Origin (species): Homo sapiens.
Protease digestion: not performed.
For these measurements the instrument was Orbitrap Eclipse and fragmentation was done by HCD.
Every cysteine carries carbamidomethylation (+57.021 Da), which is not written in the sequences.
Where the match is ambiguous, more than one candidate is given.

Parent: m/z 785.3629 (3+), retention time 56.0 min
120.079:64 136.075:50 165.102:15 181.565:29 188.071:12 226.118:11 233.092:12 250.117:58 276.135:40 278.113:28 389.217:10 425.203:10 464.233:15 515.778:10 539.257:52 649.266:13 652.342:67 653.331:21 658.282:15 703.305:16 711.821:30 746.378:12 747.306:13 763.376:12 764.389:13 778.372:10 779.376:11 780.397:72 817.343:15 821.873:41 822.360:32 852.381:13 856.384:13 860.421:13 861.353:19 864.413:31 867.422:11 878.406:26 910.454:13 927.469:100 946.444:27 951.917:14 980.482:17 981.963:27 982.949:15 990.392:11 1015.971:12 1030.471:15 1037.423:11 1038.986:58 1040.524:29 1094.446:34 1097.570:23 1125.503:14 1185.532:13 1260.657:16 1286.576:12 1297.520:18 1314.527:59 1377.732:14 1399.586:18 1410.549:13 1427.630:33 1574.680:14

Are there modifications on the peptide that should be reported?
No reportable modification.

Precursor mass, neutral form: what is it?
It is 2353.067 Da, since (m/z − 1.00728) × 3 gives that value.

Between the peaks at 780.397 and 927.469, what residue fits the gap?
A gap of 147.072 fits phenylalanine (F), residue mass 147.068.

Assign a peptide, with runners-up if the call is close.
1) NYNAGDRSTDYGIFQINSRY (99%)

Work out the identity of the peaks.
y4 539.257
y5 652.342
y6 780.397
y7 927.469
y7++ 464.233
y9 1097.570
y14++ 860.421
y16++ 946.444
y17++ 981.963
y18++ 1038.986
b2 278.113
b10 1094.446
b12 1314.527
b13 1427.630
b14 1574.680
y6-NH3 763.376
y18-NH3++ 1030.471
b8-NH3 861.353
b12-NH3 1297.520
b12-NH3++ 649.266
a2 250.117
internal FQ 276.135
internal IFQ 389.217
Imm-F 120.079
Imm-Y 136.075